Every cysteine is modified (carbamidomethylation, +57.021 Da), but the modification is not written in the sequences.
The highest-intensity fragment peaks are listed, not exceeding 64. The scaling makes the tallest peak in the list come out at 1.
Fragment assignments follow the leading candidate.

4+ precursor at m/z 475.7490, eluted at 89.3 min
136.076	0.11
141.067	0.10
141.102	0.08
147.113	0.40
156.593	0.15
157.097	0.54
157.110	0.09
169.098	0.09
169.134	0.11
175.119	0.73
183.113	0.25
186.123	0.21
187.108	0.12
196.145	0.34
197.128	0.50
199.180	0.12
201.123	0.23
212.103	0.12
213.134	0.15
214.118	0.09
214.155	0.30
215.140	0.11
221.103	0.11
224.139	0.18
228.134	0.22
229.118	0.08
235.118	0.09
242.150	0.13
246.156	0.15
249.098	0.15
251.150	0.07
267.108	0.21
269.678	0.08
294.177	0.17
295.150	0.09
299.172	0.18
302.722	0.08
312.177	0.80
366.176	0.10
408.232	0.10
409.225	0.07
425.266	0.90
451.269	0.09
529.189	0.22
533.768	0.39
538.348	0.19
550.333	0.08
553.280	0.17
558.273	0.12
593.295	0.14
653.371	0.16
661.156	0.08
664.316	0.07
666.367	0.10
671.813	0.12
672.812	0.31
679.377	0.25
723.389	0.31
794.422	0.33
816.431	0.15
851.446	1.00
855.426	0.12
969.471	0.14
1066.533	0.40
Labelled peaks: 156.593 = y2 2+, 175.119 = y1, 186.123 = internal NV-CO, 201.123 = internal VE-CO, 212.103 = internal PN, 213.134 = y3 2+, 214.118 = internal NV, 214.155 = a2, 224.139 = b2-H2O, 228.134 = internal LN, 229.118 = internal VE, 235.118 = internal HP, 242.150 = b2, 249.098 = internal EH-H2O, 251.150 = internal LH, 267.108 = internal EH, 269.678 = y4 2+, 295.150 = y2-NH3, 312.177 = y2, 366.176 = internal VEH, 408.232 = y3-NH3, 425.266 = y3, 451.269 = b4-H2O, 529.189 = internal PNSDD, 533.768 = y9 2+, 538.348 = y4, 550.333 = b5-H2O, 558.273 = b10-NH3 2+, 593.295 = y10-H2O 2+, 653.371 = y5, 672.812 = b12-H2O 2+, 679.377 = b6-H2O, 816.431 = b7-H2O, 855.426 = y7, 969.471 = y8, 1066.533 = y9
Hits:
1. QLLNVEHPNSDDILHR (near certain)
PTMs: none
Elemental formula: C81H130N26O27
Monoisotopic mass: 1898.9599 Da
Error: +3.7 ppm
Explained intensity: 57%
Backbone bonds with an ion: 9 of 15
Organism: Caenorhabditis elegans
Precursor neutral mass: 1898.967 Da
Residues whose order the peaks leave open: Q1-L2, L3-H7, S10-D11

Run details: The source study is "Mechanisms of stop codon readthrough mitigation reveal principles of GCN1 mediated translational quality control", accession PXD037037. Species in the dataset: Caenorhabditis elegans and Homo sapiens. The protein sample was treated with trypsin for digestion. The instrument was Q Exactive HF, and the fragmentation method was HCD.